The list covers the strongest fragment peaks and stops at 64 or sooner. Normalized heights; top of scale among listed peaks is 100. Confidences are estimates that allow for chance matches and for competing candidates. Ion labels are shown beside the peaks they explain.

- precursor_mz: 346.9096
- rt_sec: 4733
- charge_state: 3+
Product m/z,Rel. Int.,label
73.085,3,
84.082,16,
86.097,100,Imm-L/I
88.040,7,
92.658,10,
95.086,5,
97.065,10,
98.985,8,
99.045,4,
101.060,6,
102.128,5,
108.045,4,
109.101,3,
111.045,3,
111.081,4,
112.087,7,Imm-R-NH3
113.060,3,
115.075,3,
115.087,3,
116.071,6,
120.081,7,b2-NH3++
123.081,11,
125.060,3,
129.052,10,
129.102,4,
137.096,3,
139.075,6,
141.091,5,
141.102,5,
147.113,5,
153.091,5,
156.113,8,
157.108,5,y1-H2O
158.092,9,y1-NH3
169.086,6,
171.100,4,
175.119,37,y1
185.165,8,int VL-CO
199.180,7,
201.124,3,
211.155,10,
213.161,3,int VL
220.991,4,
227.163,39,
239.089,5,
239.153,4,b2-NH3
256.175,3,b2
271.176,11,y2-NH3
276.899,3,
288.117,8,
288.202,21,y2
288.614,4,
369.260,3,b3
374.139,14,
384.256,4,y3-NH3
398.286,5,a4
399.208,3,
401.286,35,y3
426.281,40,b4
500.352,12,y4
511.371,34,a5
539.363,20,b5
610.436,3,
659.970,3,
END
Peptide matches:
  RVLGLVLLR (0.99)
Modified residues: none
Chemical formula: C48H91N15O10
Theoretical neutral mass: 1037.7073 Da
Precursor mass error: -0.3 ppm
Share of listed intensity explained: 57%
Cleavages seen: 7 of 8
Neutral mass: 1037.707 Da

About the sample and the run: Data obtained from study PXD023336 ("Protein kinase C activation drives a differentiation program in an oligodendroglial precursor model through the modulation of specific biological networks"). Sample origin: Homo sapiens. Sample conditions: strain: MO3.13 oligodendroglial cell line; material: cells; treatment: untreated control; medium: DMEM high glucose with 10% FBS. Proteolytic enzyme: trypsin. MS instrument: Q Exactive | fragmentation: HCD.